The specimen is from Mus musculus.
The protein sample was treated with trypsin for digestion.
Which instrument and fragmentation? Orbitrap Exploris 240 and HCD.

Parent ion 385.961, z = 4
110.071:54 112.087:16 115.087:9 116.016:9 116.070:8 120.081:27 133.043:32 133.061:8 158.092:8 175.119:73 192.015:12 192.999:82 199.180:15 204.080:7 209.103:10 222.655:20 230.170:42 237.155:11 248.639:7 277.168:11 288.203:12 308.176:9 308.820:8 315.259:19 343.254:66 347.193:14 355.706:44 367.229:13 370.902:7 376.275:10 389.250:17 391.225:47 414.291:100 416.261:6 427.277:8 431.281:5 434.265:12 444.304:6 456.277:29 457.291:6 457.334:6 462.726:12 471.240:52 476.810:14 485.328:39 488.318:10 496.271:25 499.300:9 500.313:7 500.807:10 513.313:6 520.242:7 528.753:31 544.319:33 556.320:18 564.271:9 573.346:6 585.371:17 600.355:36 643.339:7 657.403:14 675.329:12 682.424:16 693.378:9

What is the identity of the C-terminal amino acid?
R, arginine.

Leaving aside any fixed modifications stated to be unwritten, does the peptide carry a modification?
Modified: yes (a TMT 6/10/11-plex tag on the N-terminus and carbamidomethylation on C5).

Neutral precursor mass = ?
Mass (neutral) 1539.815 Da, computed as (m/z − 1.00728) × 4.

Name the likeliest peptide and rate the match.
* [TMT6plex]-LAADC[Carbamidomethyl]AHELRR | almost certain

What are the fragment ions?
110.07 -> imm H | 112.09 -> imm R-NH3 | 133.04 -> imm C(cam) | 158.09 -> y1-NH3 | 175.12 -> y1 | 209.10 -> int(AH) | 222.66 -> y3^2+ | 230.17 -> whole tag | 315.26 -> a1 | 343.25 -> b1 | 347.19 -> y5-NH3^2+ | 355.71 -> y5^2+ | 391.23 -> y6^2+ | 414.29 -> b2 | 427.28 -> y3-NH3 | 444.30 -> y3 | 457.33 -> a3 | 462.73 -> y7-NH3^2+ | 471.24 -> y7^2+ | 485.33 -> b3 | 520.24 -> y8-NH3^2+ | 528.75 -> y8^2+ | 556.32 -> y4-NH3 | 564.27 -> y9^2+ | 573.35 -> y4 | 600.36 -> b4 | 693.38 -> y5-NH3